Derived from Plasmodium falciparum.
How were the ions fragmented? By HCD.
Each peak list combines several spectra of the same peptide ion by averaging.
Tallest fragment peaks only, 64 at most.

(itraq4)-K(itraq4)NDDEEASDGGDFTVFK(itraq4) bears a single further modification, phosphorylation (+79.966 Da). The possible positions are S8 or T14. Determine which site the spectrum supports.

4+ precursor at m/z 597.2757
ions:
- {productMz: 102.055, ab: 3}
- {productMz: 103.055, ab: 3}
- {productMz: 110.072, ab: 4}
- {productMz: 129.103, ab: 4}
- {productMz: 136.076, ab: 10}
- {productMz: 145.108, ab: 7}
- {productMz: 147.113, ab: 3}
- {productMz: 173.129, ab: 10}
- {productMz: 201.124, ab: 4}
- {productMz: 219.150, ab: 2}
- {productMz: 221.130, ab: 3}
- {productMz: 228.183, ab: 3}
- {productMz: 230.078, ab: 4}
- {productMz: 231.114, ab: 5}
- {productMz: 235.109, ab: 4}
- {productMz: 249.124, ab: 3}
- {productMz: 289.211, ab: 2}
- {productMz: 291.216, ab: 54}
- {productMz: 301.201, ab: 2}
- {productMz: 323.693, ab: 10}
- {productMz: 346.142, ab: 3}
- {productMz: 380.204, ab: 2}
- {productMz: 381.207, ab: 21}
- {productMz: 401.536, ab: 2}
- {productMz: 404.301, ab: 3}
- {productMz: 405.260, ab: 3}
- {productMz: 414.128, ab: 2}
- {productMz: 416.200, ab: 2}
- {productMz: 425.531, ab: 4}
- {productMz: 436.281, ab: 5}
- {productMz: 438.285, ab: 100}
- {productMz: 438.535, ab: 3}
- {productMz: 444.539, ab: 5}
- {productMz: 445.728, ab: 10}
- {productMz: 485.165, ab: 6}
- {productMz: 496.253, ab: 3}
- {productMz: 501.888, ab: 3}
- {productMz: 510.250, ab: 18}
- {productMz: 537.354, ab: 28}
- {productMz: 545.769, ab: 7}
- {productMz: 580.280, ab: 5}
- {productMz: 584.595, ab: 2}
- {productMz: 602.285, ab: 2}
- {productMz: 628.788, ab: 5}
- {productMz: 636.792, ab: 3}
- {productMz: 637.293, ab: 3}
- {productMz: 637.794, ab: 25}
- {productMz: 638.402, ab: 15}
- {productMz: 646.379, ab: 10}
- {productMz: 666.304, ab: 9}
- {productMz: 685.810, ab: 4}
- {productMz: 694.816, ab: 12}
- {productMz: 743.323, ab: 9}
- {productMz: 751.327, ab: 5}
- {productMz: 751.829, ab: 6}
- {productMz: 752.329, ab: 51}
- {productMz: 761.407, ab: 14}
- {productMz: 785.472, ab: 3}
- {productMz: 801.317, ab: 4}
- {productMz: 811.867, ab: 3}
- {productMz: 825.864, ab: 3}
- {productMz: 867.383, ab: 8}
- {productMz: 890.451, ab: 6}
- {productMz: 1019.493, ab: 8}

The modification is on S8: (itraq4)-K(itraq4)NDDEEAS(ph)DGGDFTVFK(itraq4). The observation of y4 at 638.402, y5 at 785.472 and b12++ at 801.317 is consistent with S8 and inconsistent with T14.

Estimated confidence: 99%
Identified fragments: 102.055 (E immonium); 145.108 (cleaved tag); 173.129 (TV-CO internal); 201.124 (TV internal); 221.130 (FT-CO internal); 230.078 (ND internal); 231.114 (FT-H2O internal); 249.124 (FT internal); 291.216 (y1); 323.693 (b3++); 381.207 (b4++); 438.285 (y2); 445.728 (b5++); 510.250 (b6++); 537.354 (y3); 545.769 (b7++); 580.280 (b8-H3PO4++); 637.794 (b9-H3PO4++); 638.402 (y4); 646.379 (b3); 666.304 (b10-H3PO4++); 694.816 (b11-H3PO4++); 752.329 (b12-H3PO4++); 761.407 (b4); 785.472 (y5); 801.317 (b12++); 825.864 (b13-H3PO4++); 890.451 (b5); 1019.493 (b6)